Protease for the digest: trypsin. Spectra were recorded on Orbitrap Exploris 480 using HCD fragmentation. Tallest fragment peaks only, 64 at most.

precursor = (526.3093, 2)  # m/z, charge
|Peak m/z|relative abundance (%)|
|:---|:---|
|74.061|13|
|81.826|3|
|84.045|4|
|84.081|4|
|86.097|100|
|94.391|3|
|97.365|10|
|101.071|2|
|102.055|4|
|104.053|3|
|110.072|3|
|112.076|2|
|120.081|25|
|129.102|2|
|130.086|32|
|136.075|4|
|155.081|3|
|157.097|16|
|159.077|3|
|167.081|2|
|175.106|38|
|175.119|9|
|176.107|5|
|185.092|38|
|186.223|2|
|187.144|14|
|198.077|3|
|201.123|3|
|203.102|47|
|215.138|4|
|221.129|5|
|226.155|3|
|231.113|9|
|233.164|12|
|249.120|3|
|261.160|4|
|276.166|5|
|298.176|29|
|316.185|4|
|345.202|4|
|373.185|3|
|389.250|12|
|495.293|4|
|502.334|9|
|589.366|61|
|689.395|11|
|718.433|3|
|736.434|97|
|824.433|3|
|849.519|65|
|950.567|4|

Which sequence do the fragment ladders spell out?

The precursor at m/z 526.3093 with charge 2+ has a neutral mass of 1050.604 Da.

The y series is read from the C-terminus and starts from water plus a proton (19.018):
y1 175.119: +156.101 = R
y2 276.166: +101.047 = T
y3 389.250: +113.084 = L/I
y4 502.334: +113.084 = L/I
y5 589.366: +87.032 = S
y6 736.434: +147.068 = F
y7 849.519: +113.085 = L/I
y8 950.567: +101.048 = T
Step from the last y ion to MH+: 101.04 = T

b ladder as read from the N-terminus, with a proton (1.007) as the base:
b2 203.102: +202.095 = a gap (could be A + M, or C + V, or T + T, in either order)
b3 316.185: +113.083 = L/I

TTLFSLITR is the matched peptide, and its calculated mass is 1050.607 Da. Telling L from I takes more than these masses.

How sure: confident
Marked peaks: 175.12 y1; 276.17 y2; 389.25 y3; 502.33 y4; 589.37 y5; 736.43 y6; 849.52 y7; 950.57 y8; 203.10 b2; 316.19 b3; 185.09 b2-H2O; 298.18 b3-H2O; 74.06 a1; 175.11 a2; 187.14 internal TL-CO; 201.12 internal SL; 215.14 internal TL; 233.16 internal LF-CO; 261.16 internal LF; 86.10 immonium L/I; 120.08 immonium F